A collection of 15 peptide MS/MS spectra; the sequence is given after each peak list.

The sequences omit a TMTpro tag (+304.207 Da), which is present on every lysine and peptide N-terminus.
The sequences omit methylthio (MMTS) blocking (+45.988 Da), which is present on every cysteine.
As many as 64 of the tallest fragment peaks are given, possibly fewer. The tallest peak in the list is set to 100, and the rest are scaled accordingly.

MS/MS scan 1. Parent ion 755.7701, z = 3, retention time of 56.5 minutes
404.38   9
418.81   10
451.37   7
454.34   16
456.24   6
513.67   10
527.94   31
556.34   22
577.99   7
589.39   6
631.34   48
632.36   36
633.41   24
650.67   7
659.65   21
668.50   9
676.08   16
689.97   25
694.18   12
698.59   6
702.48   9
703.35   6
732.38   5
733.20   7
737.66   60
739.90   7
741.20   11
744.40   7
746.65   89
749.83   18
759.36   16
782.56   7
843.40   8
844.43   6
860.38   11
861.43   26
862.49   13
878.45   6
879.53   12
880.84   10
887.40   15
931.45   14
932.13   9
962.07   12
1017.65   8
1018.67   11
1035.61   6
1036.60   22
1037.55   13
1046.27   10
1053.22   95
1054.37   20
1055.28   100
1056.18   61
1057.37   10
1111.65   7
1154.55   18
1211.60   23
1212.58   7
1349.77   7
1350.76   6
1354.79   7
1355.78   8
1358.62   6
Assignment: VKAFGPGLQGGSAGSPAR (prob. 99%)
Peak annotations: 404.38 = b1 | 418.81 = b2++ | 454.34 = b3++ | 527.94 = b4++ | 556.34 = b5++ | 577.99 = y13++ | 689.97 = b8++ | 749.83 = parent-H2O+++ | 759.36 = y9 | 782.56 = b10++ | 879.53 = a3 | 887.40 = y10 | 931.45 = y17++ | 962.07 = b15++ | 1036.60 = b4-H2O | 1037.55 = b4-H2O isotope | 1046.27 = b17++ | 1111.65 = b5 | 1154.55 = y13 | 1211.60 = y14 | 1212.58 = y14 isotope | 1358.62 = y15

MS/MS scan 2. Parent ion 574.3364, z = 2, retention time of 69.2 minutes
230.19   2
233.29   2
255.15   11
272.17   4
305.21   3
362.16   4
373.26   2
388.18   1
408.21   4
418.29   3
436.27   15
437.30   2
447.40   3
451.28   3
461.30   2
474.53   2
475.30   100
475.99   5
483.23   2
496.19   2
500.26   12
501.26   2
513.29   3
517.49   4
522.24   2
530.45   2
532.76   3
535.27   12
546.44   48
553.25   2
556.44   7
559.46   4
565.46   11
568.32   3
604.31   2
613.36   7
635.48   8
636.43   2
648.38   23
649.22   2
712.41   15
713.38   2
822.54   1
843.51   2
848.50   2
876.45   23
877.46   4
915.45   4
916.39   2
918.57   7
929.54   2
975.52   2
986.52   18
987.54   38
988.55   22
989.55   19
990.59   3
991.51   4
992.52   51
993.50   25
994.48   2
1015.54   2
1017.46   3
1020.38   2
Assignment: MVLPMPR (prob. 90%)
Peak annotations: 255.15 = y2-NH3 | 272.17 = y2 | 408.21 = a1 | 436.27 = b1 | 437.30 = b1 isotope | 483.23 = y4-NH3 | 500.26 = y4 | 501.26 = y4 isotope | 535.27 = b2 | 565.46 = parent-H2O++ | 613.36 = y5 | 648.38 = b3 | 649.22 = b3 isotope | 712.41 = y6 | 713.38 = y6 isotope | 876.45 = b5 | 877.46 = b5 isotope

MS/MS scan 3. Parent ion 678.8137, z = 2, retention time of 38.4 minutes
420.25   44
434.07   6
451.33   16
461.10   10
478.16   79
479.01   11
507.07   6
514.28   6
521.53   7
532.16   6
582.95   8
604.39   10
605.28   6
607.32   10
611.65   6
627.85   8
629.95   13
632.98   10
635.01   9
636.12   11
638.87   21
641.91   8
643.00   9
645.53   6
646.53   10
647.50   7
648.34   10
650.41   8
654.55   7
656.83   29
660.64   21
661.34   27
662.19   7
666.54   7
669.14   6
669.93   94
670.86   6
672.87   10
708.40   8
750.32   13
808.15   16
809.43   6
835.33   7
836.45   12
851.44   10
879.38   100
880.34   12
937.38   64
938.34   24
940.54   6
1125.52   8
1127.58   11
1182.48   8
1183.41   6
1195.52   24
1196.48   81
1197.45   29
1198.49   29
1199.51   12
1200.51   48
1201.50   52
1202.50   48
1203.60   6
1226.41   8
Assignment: DTTQEPCGR (prob. 99%)
Peak annotations: 420.25 = b1 | 461.10 = y4-NH3 | 478.16 = y4 | 479.01 = y4 isotope | 604.39 = b3-H2O | 607.32 = y5 | 669.93 = parent-H2O++ | 750.32 = b4 | 836.45 = y7 | 851.44 = a5 | 879.38 = b5 | 880.34 = b5 isotope | 937.38 = y8 | 938.34 = y8 isotope | 1125.52 = b7 | 1182.48 = b8 | 1183.41 = b8 isotope

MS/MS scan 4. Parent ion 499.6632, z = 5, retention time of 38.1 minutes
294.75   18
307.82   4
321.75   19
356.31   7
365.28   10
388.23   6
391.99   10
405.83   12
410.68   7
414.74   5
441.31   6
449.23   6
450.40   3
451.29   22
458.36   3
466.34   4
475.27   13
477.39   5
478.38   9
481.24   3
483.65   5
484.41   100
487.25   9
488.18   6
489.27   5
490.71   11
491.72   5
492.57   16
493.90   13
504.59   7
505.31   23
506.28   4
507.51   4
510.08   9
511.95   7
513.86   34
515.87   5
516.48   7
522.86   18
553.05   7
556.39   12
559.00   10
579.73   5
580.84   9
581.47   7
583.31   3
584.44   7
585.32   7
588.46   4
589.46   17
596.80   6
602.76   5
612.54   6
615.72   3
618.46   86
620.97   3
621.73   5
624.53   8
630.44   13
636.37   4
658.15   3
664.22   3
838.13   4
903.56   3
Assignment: SLHSVSEERTDEMTHK (prob. 99%)
Peak annotations: 294.75 = y2++ | 321.75 = b3++ | 365.28 = b4++ | 451.29 = y1 | 475.27 = y5++ | 477.39 = a2 | 484.41 = y9+++ | 487.25 = b2-H2O | 505.31 = b2 | 506.28 = b2 isotope | 513.86 = b7-H2O++ | 522.86 = b7++ | 556.39 = y11+++ | 559.00 = b12+++ | 588.46 = y2 | 589.46 = y12+++ | 618.46 = y13+++ | 903.56 = b13++

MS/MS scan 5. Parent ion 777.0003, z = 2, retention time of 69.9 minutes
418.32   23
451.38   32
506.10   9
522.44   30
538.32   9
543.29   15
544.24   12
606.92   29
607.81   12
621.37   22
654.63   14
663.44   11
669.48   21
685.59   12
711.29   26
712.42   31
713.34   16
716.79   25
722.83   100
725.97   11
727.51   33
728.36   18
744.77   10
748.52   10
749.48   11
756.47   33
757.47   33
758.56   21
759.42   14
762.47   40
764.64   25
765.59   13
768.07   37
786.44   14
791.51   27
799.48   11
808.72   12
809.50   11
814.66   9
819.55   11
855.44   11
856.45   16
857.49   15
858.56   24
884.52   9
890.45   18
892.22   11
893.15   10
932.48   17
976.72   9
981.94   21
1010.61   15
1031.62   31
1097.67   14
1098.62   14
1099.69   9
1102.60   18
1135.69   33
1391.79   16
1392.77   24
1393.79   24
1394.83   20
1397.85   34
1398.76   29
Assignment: LGSTVGLVAK (prob. 99%)
Peak annotations: 418.32 = b1 | 451.38 = y1 | 522.44 = y2 | 621.37 = y3 | 663.44 = b4 | 762.47 = b5 | 768.07 = parent-H2O++ | 791.51 = y5 | 819.55 = b6 | 890.45 = y6 | 932.48 = b7 | 1031.62 = b8 | 1102.60 = b9 | 1135.69 = y9

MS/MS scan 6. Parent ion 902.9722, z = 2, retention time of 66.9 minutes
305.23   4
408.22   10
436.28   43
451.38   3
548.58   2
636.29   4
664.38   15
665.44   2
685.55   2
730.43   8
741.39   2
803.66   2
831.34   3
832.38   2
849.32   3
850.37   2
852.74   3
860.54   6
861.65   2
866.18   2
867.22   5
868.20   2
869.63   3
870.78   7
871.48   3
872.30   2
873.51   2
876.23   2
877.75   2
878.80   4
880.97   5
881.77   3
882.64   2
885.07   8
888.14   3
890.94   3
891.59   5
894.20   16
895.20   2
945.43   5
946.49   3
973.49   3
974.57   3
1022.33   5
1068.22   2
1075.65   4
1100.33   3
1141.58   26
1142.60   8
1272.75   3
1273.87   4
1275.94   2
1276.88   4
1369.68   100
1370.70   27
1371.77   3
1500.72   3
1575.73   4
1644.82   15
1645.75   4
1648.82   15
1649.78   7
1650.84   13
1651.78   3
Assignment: MPMPVNTPLGSNSR (prob. 90%)
Peak annotations: 408.22 = a1 | 436.28 = b1 | 636.29 = a3 | 664.38 = b3 | 665.44 = b3 isotope | 685.55 = y13++ | 730.43 = y7 | 860.54 = b5 | 861.65 = b5 isotope | 894.20 = parent-H2O++ | 945.43 = y9 | 974.57 = b6 | 1075.65 = b7 | 1141.58 = y11 | 1142.60 = y11 isotope | 1272.75 = y12 | 1369.68 = y13 | 1370.70 = y13 isotope

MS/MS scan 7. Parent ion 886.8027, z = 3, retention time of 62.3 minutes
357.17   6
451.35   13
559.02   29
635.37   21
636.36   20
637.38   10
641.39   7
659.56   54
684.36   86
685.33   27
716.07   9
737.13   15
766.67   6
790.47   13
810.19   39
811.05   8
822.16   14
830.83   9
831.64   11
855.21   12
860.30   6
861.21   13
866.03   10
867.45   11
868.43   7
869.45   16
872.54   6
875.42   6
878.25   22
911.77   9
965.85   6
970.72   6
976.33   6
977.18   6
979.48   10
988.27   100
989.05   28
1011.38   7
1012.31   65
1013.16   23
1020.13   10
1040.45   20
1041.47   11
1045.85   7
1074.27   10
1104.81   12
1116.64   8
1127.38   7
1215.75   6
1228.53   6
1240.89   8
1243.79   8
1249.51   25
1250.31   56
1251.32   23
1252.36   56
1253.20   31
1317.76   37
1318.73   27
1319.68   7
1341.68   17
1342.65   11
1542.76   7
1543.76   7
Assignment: TYDPSGDSTLPTCSKK (prob. 99%)
Peak annotations: 451.35 = y1 | 684.36 = b3 | 685.33 = b3 isotope | 716.07 = y7++ | 766.67 = y8++ | 810.19 = y9++ | 867.45 = y10++ | 970.72 = y3 | 988.27 = y13++ | 1040.45 = b7 | 1041.47 = b7 isotope | 1045.85 = y14++ | 1104.81 = b15++ | 1228.53 = b9 | 1317.76 = y6 | 1318.73 = y6 isotope | 1341.68 = b10 | 1342.65 = b10 isotope

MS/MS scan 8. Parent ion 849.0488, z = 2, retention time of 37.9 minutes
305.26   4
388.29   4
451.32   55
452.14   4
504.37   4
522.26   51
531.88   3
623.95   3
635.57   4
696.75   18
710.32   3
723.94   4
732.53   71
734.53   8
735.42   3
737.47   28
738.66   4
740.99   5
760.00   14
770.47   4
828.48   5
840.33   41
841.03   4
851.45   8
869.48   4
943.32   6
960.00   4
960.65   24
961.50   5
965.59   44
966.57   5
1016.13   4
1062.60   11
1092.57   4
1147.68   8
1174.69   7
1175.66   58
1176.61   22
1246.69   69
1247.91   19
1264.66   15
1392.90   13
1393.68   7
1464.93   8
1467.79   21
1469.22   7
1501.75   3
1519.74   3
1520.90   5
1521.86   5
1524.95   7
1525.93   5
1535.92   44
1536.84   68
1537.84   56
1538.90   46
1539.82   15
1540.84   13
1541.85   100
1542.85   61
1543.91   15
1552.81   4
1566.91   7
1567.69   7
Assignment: KNNPIAK (prob. 99%)
Peak annotations: 451.32 = y1 | 452.14 = y1 isotope | 504.37 = y2-H2O | 522.26 = y2 | 635.57 = y3 | 732.53 = y4 | 737.47 = b1 | 738.66 = b1 isotope | 828.48 = y5-H2O | 840.33 = parent-H2O++ | 851.45 = b2 | 960.65 = y6 | 961.50 = y6 isotope | 965.59 = b3 | 966.57 = b3 isotope | 1062.60 = b4 | 1147.68 = a5 | 1175.66 = b5 | 1176.61 = b5 isotope | 1246.69 = b6

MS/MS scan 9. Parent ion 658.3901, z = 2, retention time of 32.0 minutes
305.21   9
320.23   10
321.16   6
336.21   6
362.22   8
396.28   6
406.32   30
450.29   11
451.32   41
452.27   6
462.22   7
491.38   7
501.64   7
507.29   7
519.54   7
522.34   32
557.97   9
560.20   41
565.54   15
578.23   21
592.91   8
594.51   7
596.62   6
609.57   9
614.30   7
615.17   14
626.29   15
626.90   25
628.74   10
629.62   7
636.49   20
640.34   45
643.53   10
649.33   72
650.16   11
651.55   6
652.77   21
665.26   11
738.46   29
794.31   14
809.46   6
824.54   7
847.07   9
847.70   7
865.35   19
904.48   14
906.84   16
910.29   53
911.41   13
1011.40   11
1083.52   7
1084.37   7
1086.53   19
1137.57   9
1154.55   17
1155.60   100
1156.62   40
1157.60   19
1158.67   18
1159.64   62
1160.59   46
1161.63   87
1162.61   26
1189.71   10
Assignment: TTASEAK (prob. 98%)
Peak annotations: 396.28 = y5-H2O++ | 406.32 = b1 | 451.32 = y1 | 452.27 = y1 isotope | 507.29 = b2 | 522.34 = y2 | 560.20 = b3-H2O | 578.23 = b3 | 649.33 = parent-H2O++ | 651.55 = y3 | 665.26 = b4 | 738.46 = y4 | 794.31 = b5 | 809.46 = y5 | 865.35 = b6 | 910.29 = y6 | 911.41 = y6 isotope

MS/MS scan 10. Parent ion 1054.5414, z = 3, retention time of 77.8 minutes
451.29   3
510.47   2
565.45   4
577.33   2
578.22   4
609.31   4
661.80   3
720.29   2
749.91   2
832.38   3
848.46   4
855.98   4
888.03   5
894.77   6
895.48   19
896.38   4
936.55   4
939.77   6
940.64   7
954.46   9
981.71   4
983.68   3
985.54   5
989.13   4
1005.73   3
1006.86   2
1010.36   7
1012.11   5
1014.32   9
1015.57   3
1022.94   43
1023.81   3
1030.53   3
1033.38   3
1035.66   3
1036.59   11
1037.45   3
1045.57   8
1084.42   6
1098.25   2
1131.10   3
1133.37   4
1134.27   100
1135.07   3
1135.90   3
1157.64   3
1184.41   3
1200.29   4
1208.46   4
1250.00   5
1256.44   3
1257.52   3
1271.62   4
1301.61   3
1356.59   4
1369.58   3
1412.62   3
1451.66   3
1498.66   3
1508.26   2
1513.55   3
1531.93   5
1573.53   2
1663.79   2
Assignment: SSIEDAQCPGLPDLIEENHVVNK (prob. 90%)
Peak annotations: 565.45 = y2 | 832.38 = b13++ | 855.98 = y12++ | 895.48 = y21+++ | 1014.32 = y6 | 1035.66 = b7 | 1184.41 = b8 | 1200.29 = b19++ | 1451.66 = b11 | 1663.79 = b13

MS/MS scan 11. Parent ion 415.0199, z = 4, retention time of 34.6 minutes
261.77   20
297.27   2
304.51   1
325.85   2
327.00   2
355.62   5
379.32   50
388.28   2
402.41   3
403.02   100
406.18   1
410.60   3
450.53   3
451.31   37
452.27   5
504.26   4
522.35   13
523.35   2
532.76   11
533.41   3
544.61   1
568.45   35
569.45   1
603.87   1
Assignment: KAAGAGAAK (prob. 99%)
Peak annotations: 261.77 = y2++ | 297.27 = y3++ | 410.60 = parent-H2O++++ | 451.31 = y1 | 452.27 = y1 isotope | 522.35 = y2 | 523.35 = y2 isotope | 532.76 = b6++ | 568.45 = b7++

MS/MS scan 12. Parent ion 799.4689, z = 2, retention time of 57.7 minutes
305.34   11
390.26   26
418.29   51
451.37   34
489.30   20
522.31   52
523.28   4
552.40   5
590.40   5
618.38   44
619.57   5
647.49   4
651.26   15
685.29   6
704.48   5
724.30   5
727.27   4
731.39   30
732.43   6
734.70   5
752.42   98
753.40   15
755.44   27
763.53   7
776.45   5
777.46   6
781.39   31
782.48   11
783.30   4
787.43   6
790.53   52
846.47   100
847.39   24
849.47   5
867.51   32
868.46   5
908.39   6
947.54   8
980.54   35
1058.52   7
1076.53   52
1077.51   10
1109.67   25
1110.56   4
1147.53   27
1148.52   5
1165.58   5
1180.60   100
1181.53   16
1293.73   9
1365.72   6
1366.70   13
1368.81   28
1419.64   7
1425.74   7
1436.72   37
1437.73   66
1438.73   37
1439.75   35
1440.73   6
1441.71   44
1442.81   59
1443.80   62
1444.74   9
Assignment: IAELDTEAK (prob. 99%)
Peak annotations: 390.26 = a1 | 418.29 = b1 | 451.37 = y1 | 489.30 = b2 | 522.31 = y2 | 523.28 = y2 isotope | 590.40 = a3 | 618.38 = b3 | 619.57 = b3 isotope | 651.26 = y3 | 731.39 = b4 | 732.43 = b4 isotope | 752.42 = y4 | 753.40 = y4 isotope | 790.53 = parent-H2O++ | 846.47 = b5 | 847.39 = b5 isotope | 849.47 = y5-H2O | 867.51 = y5 | 868.46 = y5 isotope | 947.54 = b6 | 980.54 = y6 | 1058.52 = b7-H2O | 1076.53 = b7 | 1077.51 = b7 isotope | 1109.67 = y7 | 1110.56 = y7 isotope | 1147.53 = b8 | 1148.52 = b8 isotope | 1180.60 = y8 | 1181.53 = y8 isotope

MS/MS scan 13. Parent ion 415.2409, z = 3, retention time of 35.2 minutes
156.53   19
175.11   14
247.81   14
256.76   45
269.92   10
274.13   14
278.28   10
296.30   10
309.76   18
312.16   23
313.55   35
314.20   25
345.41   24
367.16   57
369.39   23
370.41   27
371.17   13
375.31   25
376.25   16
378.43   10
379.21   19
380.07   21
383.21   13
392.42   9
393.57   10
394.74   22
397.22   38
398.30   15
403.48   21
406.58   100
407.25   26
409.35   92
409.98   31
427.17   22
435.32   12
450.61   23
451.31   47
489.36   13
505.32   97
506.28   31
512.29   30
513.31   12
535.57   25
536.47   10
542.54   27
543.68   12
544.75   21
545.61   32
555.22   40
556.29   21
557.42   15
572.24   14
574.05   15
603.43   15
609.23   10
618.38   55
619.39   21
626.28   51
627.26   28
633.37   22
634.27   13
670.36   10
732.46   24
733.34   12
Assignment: SLIAQDHR (prob. 99%)
Peak annotations: 175.11 = y1 | 278.28 = y4++ | 312.16 = y2 | 313.55 = y5++ | 345.41 = b4++ | 370.41 = y6++ | 427.17 = y3 | 505.32 = b2 | 506.28 = b2 isotope | 535.57 = b7++ | 555.22 = y4 | 618.38 = b3 | 619.39 = b3 isotope | 626.28 = y5

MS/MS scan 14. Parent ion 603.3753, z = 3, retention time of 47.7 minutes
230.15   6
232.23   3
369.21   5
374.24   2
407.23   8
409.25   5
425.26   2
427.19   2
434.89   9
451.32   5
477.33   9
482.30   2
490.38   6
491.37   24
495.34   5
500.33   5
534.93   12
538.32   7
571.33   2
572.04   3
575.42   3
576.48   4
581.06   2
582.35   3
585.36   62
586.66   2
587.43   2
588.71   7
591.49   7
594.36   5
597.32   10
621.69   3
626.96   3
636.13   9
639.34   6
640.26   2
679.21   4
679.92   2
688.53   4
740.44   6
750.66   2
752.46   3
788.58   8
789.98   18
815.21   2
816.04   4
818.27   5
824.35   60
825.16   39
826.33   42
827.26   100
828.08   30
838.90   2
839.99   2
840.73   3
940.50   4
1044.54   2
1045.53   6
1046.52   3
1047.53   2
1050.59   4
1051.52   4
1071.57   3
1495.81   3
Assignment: KMISTTSK (prob. 99%)
Peak annotations: 369.21 = b1++ | 434.89 = b2++ | 451.32 = y1 | 491.37 = b3++ | 534.93 = b4++ | 538.32 = y2 | 585.36 = b5++ | 597.32 = parent-H2O+++ | 626.96 = b6-H2O++ | 636.13 = b6++ | 639.34 = y3 | 640.26 = y3 isotope | 740.44 = y4 | 827.26 = y5 | 828.08 = y5 isotope | 940.50 = y6 | 1050.59 = b4-H2O | 1071.57 = y7

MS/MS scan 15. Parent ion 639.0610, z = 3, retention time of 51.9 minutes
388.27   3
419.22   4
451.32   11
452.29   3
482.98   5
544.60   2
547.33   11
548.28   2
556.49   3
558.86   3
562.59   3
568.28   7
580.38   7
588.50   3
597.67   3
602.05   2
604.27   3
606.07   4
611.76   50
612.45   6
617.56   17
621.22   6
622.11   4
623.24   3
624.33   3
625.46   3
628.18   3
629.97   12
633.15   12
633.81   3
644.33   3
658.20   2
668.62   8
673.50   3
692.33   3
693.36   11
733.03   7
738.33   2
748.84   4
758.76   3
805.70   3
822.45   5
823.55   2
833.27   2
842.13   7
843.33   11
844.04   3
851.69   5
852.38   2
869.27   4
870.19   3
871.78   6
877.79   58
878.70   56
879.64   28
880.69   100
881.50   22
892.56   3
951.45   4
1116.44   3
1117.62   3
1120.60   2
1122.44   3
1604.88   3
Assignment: NLKEEIEK (prob. 99%)
Peak annotations: 419.22 = b1 | 451.32 = y1 | 452.29 = y1 isotope | 482.98 = b3++ | 547.33 = b4++ | 580.38 = y2 | 611.76 = b5++ | 633.15 = parent-H2O+++ | 668.62 = b6++ | 692.33 = y6++ | 693.36 = y3 | 733.03 = b7++ | 822.45 = y4 | 823.55 = y4 isotope | 951.45 = y5

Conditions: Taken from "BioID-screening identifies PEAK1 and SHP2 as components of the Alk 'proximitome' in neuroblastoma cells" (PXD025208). Sample: Homo sapiens. The study used BioID proximity labelling to identify proteins near the receptor tyrosine kinase ALK in neuroblastoma cells. Cells expressing inducible ALK-BirA* fusions were stimulated with ALKAL ligands with or without the ALK inhibitor lorlatinib. Biotinylated proteins were pulled down and quantified by TMT multiplexing. Experimental condition: strain: neuroblastoma cell line expressing inducible ALK-BirA*; material: cells; extract: streptavidin pull-down of biotinylated proteins. Enzyme: trypsin. Spectra from Orbitrap Fusion Lumos, fragmentation method CID. Fragments were measured at unit resolution, so match them within 0.5 m/z.